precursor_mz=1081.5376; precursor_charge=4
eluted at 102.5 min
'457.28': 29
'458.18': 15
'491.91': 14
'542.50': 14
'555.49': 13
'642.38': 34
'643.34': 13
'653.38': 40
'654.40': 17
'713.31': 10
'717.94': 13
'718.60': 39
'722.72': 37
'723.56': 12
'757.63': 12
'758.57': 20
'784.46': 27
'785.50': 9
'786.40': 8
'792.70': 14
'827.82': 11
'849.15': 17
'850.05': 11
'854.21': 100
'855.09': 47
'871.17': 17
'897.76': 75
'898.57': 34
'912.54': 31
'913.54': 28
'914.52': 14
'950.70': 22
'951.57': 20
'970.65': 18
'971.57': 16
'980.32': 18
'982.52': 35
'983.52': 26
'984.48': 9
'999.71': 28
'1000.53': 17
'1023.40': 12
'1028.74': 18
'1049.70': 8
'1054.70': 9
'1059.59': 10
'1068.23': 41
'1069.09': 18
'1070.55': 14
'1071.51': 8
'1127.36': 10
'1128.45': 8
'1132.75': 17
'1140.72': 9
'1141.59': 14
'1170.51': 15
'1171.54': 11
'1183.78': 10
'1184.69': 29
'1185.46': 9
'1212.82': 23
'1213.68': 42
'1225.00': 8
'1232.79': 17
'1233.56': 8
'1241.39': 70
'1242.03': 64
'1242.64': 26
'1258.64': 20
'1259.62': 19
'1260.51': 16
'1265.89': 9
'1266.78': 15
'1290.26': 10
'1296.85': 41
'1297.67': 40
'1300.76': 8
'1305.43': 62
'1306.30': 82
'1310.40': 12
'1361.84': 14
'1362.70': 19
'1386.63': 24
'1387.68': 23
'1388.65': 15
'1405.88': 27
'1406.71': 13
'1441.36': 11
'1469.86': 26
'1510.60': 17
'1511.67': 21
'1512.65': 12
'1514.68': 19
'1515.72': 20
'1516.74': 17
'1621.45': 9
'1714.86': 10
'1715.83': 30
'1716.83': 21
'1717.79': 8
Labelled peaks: b2 457.28, y6²⁺ 491.91, y7²⁺ 542.50, y3 642.38, y3 13C 643.34, b4 653.38, b4 13C 654.40, b5 784.46, b5 13C 785.50, y13²⁺ 854.21, b6 912.54, y6 982.52, y6 13C 983.52, y16²⁺ 999.71, b8 1070.55, b8 13C 1071.51, y19²⁺ 1140.72, y21²⁺ 1212.82, y22²⁺ 1241.39, b10 1258.64, b10 13C 1259.62, b24²⁺ 1265.89, y23²⁺ 1305.43, y24²⁺ 1361.84, b11 or b27²⁺ 1386.63, b13 1514.68, b13 13C 1515.72, b15 1714.86
Best candidate: [TMT6plex]-QVPVMQGTGMQGASIQGGSQPGGFSPGQNQVTPQDHEK[TMT6plex] (confident)
Theoretical neutral mass: 4322.1214 Da | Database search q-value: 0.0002 | Observed mass: 4322.121 Da | Order not fixed by the main ion series: Q1-V2, P3-V4, G7-T8, G9-M10, Q11-A13, G18-S19, Q20-G22, G23-F24, P26-V31, P33-D35, H36-K38

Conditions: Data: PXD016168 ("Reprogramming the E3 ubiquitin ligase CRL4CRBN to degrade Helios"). Organism(s): Homo sapiens. Experimental condition: run type: fraction series; strain: Jurkat; material: cells; health: T-cell acute lymphoblastic leukemia cell line; time: 4 hours; tmt channels: vehicle (DMSO) x3, ALV1 1 µM, ALV2 1 µM; fraction: 1. Proteolysis: trypsin. Data were collected with CID fragmentation on Orbitrap Fusion Lumos. Fragments were measured at unit resolution, so match them within 0.5 m/z.